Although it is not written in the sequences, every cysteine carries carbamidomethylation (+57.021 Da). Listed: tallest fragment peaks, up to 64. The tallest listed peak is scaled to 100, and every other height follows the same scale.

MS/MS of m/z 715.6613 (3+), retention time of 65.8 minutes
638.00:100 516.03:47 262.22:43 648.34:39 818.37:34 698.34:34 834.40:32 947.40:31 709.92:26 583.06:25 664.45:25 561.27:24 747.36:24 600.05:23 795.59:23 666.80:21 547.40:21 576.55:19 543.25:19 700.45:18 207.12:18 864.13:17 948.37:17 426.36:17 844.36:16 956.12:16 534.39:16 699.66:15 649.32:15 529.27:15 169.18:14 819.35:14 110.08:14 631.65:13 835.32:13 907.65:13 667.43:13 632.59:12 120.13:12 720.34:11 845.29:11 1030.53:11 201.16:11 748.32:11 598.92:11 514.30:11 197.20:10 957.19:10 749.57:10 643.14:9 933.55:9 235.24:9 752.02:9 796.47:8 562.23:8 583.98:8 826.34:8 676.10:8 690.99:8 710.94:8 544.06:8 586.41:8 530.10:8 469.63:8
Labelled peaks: 110.08 is immonium H, 120.13 is immonium F, 207.12 is a2, 235.24 is b2, 262.22 is y2, 534.39 is b10-H2O++, 543.25 is b10++ or y5-H2O, 561.27 is y5, 562.23 is y5 isotope, 576.55 is y16+++, 600.05 is b11++, 638.00 is y18+++, 643.14 is y12++ or b6, 648.34 is y6, 649.32 is y6 isotope, 664.45 is b12++, 690.99 is b13-H2O++, 709.92 is parent-H2O+++, 747.36 is y7, 748.32 is y7 isotope, 749.57 is b14++, 752.02 is y14++, 795.59 is y15++, 818.37 is y8, 819.35 is y8 isotope, 864.13 is y16++, 907.65 is y17++, 933.55 is b18-H2O++, 947.40 is y9, 956.12 is y18++
Putative peptide: FSPSHSSMSHLEAVSPSDSR 99%
Mods: none
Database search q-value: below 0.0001
Residues whose order the peaks leave open: F1-S2, S7-L11, P16-D18, S19-R20

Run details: The sample was digested using trypsin. Acquired with HCD fragmentation. Fragment masses are of low resolution, good to about 0.5 m/z.